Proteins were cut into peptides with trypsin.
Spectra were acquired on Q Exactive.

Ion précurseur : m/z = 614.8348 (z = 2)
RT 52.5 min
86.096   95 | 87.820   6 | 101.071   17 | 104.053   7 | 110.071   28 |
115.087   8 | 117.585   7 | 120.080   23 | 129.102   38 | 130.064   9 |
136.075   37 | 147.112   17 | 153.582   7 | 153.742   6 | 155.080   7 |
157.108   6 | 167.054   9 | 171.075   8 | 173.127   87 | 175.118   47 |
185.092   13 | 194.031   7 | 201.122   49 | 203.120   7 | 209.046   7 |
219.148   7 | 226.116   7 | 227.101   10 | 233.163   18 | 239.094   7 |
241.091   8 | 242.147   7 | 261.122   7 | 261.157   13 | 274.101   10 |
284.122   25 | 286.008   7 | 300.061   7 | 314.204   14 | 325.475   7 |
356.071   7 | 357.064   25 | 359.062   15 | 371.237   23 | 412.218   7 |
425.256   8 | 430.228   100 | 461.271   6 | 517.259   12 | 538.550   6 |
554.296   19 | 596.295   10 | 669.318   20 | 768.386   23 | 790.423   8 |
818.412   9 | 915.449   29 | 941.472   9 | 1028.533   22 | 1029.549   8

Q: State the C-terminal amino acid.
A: Residue: arginine (R).

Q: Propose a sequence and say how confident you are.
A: TVLFVDEIHR (0.99)

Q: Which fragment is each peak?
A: imm. L/I 86.10; imm. H 110.07; imm. F 120.08; y1-H2O 157.11; a2 173.13; y1 175.12; b2 201.12; b3 314.20; y3 425.26; b4 461.27; y4 554.30; y5 669.32; y6 768.39; y7 915.45; y8 1028.53

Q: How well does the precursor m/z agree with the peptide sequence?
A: The theoretical value, m/z 614.8379, yields a relative error of -5.0 ppm.

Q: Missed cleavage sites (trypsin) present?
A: None present.

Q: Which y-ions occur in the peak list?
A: y1, y3, y4, y5, y6, y7 and y8.